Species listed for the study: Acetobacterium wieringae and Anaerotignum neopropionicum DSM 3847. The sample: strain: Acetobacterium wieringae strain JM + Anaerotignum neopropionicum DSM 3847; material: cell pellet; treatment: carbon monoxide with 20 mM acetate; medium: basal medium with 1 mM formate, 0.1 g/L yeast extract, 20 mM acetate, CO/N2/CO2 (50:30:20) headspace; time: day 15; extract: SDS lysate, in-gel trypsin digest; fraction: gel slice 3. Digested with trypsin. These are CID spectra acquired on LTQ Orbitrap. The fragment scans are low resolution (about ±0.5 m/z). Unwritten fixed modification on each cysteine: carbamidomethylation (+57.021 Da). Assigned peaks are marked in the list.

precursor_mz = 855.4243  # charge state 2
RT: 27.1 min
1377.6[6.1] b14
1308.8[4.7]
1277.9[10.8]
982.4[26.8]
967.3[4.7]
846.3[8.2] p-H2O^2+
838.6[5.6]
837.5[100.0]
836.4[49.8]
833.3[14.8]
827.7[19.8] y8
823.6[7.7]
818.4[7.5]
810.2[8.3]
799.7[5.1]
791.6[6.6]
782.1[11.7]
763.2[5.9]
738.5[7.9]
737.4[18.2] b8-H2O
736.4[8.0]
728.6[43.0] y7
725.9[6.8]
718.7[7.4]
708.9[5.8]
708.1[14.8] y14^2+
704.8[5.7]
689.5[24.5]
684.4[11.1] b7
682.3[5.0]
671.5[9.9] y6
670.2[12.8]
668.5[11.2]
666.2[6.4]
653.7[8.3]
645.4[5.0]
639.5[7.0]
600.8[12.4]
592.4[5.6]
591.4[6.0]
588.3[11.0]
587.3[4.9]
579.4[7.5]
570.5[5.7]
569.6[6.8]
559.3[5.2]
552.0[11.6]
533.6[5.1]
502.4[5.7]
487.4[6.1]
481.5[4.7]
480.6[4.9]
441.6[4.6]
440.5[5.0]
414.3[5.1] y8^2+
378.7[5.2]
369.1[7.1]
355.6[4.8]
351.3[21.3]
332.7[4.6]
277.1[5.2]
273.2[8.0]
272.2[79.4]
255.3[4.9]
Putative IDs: {"[Gln->pyro-Glu]-QAIDGDTAQVGPQIGEK": "90%"}
Elemental formula: C72H116N20O28; Theoretical neutral mass: 1708.8268 Da; Bonds covered: 6 of 16; Order not fixed by the main ion series: Q1-I3, D4-T7, A8-Q9, P12-I14, G15-K17